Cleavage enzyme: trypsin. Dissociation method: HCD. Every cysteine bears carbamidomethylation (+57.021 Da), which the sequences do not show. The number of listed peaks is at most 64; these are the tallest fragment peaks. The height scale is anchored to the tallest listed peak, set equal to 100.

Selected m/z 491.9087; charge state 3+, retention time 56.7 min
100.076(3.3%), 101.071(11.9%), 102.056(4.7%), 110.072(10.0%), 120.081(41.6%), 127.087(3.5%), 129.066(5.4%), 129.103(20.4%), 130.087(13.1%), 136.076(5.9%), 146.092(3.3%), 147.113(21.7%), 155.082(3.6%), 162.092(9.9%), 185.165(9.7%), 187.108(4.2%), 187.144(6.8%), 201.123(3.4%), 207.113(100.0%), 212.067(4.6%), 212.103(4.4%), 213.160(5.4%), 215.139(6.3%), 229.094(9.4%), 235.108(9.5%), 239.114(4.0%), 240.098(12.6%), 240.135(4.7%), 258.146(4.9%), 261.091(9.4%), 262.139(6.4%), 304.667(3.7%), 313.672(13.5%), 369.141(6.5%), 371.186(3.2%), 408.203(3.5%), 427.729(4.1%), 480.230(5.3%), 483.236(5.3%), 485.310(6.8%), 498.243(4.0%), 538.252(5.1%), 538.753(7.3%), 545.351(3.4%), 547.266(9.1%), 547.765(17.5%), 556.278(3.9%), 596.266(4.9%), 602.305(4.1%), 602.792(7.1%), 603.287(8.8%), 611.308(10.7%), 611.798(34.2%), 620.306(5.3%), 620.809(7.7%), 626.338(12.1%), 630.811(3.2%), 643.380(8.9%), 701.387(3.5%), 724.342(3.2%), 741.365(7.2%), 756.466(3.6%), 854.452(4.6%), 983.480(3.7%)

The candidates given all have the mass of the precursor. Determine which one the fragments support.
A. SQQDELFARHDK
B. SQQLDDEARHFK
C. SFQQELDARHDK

Candidate C: SFQQELDARHDK.

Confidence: very strong
Peak labels: 147.113 = y1, 262.139 = y2, 626.338 = y5, 313.672 = y5++, 741.365 = y6, 371.186 = y6++, 854.452 = y7, 427.729 = y7++, 556.278 = y9++, 620.306 = y10++, 235.108 = b2, 129.103 = y1-H2O, 130.087 = y1-NH3, 304.667 = y5-H2O++, 724.342 = y6-NH3, 547.765 = y9-NH3++, 611.308 = y10-H2O++, 611.798 = y10-NH3++, 207.113 = a2, 480.230 = int(DARH), 101.071 = imm Q, 102.056 = imm E, 110.072 = imm H, 120.081 = imm F, 620.809 = y10++ isotope